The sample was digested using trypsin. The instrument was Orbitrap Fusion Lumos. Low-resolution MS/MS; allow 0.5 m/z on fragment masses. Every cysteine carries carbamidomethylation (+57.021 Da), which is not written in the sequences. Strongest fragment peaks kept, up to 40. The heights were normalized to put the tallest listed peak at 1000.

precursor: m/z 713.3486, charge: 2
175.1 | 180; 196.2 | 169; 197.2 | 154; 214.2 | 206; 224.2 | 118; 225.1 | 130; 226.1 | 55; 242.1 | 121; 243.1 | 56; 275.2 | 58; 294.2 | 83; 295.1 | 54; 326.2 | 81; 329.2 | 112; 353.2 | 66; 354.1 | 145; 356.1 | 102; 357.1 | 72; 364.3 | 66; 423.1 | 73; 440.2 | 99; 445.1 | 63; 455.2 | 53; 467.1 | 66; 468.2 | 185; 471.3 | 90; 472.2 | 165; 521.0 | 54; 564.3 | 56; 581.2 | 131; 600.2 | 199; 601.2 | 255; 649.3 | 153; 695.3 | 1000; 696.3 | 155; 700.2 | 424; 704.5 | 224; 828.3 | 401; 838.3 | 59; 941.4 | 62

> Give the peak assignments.
m/z 175.1: y1 +R
m/z 472.2: y3 +CH
m/z 601.2: y4 +E
m/z 700.2: y5 +V
m/z 828.3: y6 +Q
m/z 941.4: y7 +L
m/z 471.3: y7²⁺
m/z 649.3: y10²⁺ +LEN
m/z 242.1: b2 +QL
m/z 455.2: y3-NH3
m/z 224.2: b2-H2O
m/z 225.1: b2-NH3
m/z 353.2: b3-H2O
m/z 354.1: b3-NH3
m/z 467.1: b4-H2O
m/z 468.2: b4-NH3
m/z 581.2: b5-NH3
m/z 214.2: a2
m/z 704.5: prec-H2O²⁺

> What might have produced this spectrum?
QLENLQVECHR [high]

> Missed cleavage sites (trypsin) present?
Missed cleavages: none.

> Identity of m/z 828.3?
That's y6 at m/z 828.3, in other words the last 6 residues (QVECHR), charge 1+.

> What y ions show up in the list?
y1, y3, y4, y5, y6, y7 and y10.